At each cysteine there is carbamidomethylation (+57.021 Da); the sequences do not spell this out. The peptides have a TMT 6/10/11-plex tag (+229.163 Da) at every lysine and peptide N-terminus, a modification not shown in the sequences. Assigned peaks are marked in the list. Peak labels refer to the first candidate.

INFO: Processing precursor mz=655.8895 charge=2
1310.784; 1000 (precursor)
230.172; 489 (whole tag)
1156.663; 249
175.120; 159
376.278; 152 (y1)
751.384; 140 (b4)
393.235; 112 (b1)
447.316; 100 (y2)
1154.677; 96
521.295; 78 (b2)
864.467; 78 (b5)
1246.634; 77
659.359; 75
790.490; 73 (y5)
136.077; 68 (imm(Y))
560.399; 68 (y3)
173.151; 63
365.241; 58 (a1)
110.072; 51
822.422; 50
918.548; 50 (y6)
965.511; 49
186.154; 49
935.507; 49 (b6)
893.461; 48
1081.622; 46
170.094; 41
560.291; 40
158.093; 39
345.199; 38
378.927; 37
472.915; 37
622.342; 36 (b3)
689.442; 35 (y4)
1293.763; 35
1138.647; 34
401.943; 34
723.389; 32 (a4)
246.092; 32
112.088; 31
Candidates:
- YQTEIAK | 99%
Chemical formula: C54[13C]8H101N11[15N]2O17
Precursor error: -0.2 ppm
Share of listed intensity explained: 65%
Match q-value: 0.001
Protein match: Trans-aconitate 2-methyltransferase (H16_A0107, Q0KFG2)
Position in protein: 227-233
Species: Cupriavidus necator

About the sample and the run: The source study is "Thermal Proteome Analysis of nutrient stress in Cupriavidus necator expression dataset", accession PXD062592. Organism of origin: Cupriavidus necator H16. Experimental condition: strain: H16; material: cells. Digestion: trypsin. Mass spectrometer used: Q Exactive. Charge deconvolution was applied to those fragments whose charge was readable.